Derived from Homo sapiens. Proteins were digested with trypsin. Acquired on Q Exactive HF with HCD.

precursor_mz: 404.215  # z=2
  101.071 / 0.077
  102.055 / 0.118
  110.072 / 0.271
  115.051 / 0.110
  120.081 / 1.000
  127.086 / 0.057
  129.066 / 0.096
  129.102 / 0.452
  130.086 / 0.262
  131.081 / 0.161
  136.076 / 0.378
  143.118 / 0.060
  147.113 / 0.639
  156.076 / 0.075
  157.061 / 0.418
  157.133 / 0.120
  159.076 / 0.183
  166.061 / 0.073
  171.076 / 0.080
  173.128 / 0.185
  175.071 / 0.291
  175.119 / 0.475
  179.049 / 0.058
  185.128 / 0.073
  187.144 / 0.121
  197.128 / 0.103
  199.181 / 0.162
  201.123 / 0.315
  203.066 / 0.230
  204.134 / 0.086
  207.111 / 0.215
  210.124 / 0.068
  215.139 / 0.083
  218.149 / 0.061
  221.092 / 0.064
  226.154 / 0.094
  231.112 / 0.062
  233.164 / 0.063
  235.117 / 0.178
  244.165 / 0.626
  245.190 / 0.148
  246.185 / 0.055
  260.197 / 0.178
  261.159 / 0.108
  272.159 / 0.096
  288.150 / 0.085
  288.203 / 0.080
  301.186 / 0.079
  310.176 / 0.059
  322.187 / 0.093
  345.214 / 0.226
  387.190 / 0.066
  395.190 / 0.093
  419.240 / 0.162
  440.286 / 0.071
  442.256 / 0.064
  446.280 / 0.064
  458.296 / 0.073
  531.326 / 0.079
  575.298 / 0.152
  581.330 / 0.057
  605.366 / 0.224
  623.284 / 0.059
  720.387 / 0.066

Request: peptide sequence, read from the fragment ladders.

Precursor neutral mass is 806.415 Da (m/z 404.215, charge state 2+).

y series | from C-terminus | start H2O + H+ (19.018):
y1 147.113: +128.095 = K
y2 244.165: +97.052 = P
y3 345.214: +101.049 = T
y4 458.296: +113.082 = L/I
y5 605.366: +147.070 = F
y6 720.387: +115.021 = D
Delta mass, final y ion to intact peptide (MH+): 87.04 = S

The peptide that matches is SDFLTPK, with a calculated mass of 806.417 Da. Note that the steps do not separate L from I.

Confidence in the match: 99%
Fragment assignments: y1 +K at 147.113 | y2 +P at 244.165 | y3 +T at 345.214 | y4 +L at 458.296 | y5 +F at 605.366 | y6 +D at 720.387 | b2 +SD at 203.066 | y1-18 at 129.102 | y1-17 at 130.086 | y2-18 at 226.154 | y4-18 at 440.286 | a2 at 175.071 | immonium F at 120.081